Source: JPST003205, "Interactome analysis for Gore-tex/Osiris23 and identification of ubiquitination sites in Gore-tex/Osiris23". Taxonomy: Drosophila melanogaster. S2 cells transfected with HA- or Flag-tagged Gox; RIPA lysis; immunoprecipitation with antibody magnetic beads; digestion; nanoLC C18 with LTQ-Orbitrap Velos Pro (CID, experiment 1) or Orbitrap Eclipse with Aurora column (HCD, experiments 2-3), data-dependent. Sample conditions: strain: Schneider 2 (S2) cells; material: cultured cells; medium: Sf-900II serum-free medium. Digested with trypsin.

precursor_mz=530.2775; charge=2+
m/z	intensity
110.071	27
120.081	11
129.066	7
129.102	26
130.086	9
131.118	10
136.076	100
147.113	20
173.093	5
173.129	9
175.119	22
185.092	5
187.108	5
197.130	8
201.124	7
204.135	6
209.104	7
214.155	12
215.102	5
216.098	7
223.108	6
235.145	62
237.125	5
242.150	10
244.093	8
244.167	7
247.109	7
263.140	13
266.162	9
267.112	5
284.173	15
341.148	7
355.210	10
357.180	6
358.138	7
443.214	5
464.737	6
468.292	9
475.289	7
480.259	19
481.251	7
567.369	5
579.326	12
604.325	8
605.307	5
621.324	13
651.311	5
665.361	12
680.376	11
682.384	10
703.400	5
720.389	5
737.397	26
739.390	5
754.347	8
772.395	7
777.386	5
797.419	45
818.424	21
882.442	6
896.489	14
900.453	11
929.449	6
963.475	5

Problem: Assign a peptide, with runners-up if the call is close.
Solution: YVDDVIAHK
Match probability: 99%
Close rivals: n/a

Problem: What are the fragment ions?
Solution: y1+ at 147.113; y2+ at 284.173; y3+ at 355.210; y4+ at 468.292; y5+ at 567.369; y6+ at 682.384; y7+ at 797.419; y8+ at 896.489; b2+ at 263.140; y1-H2O+ at 129.102; y1-NH3+ at 130.086; y2-H2O+ at 266.162; y6-NH3+ at 665.361; a2+ at 235.145; int. VD-CO at 187.108; int. AH at 209.104; int. VD at 215.102; int. DDVI at 443.214; Imm-H at 110.071; Imm-Y at 136.076